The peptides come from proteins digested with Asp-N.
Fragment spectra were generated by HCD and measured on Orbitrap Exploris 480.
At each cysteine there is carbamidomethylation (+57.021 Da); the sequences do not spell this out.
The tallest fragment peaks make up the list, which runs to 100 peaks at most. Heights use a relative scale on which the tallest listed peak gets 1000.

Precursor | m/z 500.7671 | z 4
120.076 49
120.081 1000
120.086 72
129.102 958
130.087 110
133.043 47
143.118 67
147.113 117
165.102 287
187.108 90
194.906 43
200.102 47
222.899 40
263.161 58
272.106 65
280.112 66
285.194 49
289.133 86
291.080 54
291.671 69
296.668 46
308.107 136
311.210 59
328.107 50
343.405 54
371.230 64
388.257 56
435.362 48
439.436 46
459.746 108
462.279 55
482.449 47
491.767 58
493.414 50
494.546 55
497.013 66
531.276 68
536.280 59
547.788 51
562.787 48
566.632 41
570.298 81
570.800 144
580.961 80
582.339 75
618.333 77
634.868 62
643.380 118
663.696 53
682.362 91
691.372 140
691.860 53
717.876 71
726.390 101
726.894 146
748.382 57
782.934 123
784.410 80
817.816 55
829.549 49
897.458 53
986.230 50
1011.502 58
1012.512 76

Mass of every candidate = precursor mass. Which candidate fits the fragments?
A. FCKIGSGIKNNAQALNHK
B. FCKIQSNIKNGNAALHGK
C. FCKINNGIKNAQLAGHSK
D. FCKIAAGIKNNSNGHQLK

D. Compare the matched b and y ions: 7 for A, 6 for B, 5 for C and 14 for D.

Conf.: very high
Fragment matches: imm F = 120.081; y_1-H2O = 129.102; y_1-NH3 = 130.087; imm C(cam) = 133.043; y_1 = 147.113; internal AAG = 200.102; y_4++ = 263.161; a_2 = 280.112; internal CK = 289.133; y_5++ = 291.671; b_2 = 308.107; y_3-NH3 = 371.230; y_3 = 388.257; b_4-H2O = 531.276; y_10++ = 570.298; b_16+++ = 580.961; y_5 = 582.339; y_17+++ = 618.333; y_13-NH3++ = 682.362; y_14-NH3++ = 717.876; y_14++ = 726.390; y_14++ iso1 = 726.894; b_7 = 748.382; y_15++ = 782.934; y_8 = 897.458; y_9 = 1011.502